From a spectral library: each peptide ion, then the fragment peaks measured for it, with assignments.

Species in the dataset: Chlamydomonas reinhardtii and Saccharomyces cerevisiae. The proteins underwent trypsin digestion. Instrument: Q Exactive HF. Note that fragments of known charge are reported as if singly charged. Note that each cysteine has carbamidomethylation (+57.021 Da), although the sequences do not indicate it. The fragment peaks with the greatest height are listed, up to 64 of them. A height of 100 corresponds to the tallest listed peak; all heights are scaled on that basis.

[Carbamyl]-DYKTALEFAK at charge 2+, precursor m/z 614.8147
85.011 5
86.097 44 Imm-L/I
101.006 3
101.071 4
102.055 5 Imm-E
103.022 3
103.039 3
110.072 6
115.087 3
118.999 5
119.049 15
120.081 29 Imm-F
129.103 100 y1-H2O
130.087 13 y1-NH3
134.994 10
135.045 6
136.076 41 Imm-Y
143.118 4
145.098 3 int(TA-CO)
147.077 3
147.113 27 y1
155.083 3 int(TA-H2O)
157.134 4 int(AL-CO)
159.078 3
160.043 3
171.114 3
173.092 5 int(TA)
173.129 5
175.119 13
178.053 13
185.129 7 int(AL)
185.166 3
187.144 5
197.130 4
200.141 4 y2-H2O
201.123 7 y2-NH3
210.026 16
215.141 3
216.099 3
218.150 13 y2
226.120 3
228.102 3
228.135 4
244.167 4
251.103 9
292.166 11 int(YK)
300.043 3
314.172 3 int(ALE)
344.034 50
360.028 37
362.045 5
365.218 15 y3
415.220 4 int(TALE)
494.259 6 y4
607.349 6 y5
678.383 20 y6
761.408 4
779.431 49 y7
890.503 3 y8-NH3
907.525 17 y8
944.499 5
1052.574 4 y9-H2O
1070.587 9 y9
1185.609 6
Match confidence: probable, 90%

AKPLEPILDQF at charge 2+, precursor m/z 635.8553
133.062 19
134.994 14
136.076 44
147.113 23
166.087 55 y1
172.072 27
173.130 21
175.119 54
178.054 20
183.149 39
200.140 63 b2
201.124 28
210.025 25
211.144 49
216.124 14
227.066 12
229.118 26
231.115 16
244.092 61
276.134 52 y2-H2O
277.118 67 y2-NH3
283.143 18
293.174 14
294.146 27 y2
324.231 24 int(PIL)
332.124 21
339.167 33
340.187 90 int(PLE)
357.178 24 int(LDQ)
367.235 19
392.145 34 y3-NH3
393.250 15 b4-NH3
437.240 16 int(PLEP)
439.255 49 int(PILD)
485.282 32
496.280 31
504.277 19
522.290 32 b5-NH3
523.359 12
539.319 59 b5
550.320 47 int(PLEPI)
567.313 26 int(PILDQ)
568.301 14
585.334 100
604.278 25
656.374 21
663.406 33 int(PLEPIL)
667.341 23
683.343 24
689.372 24
714.393 12
717.366 43
732.392 53 y6
749.456 69 b7
776.409 40
778.437 51
830.447 45
847.451 18
862.545 54 b8
906.500 25
977.568 55 b9
1071.561 16
1105.624 18 b10
1119.558 19
Match confidence: confident, 99%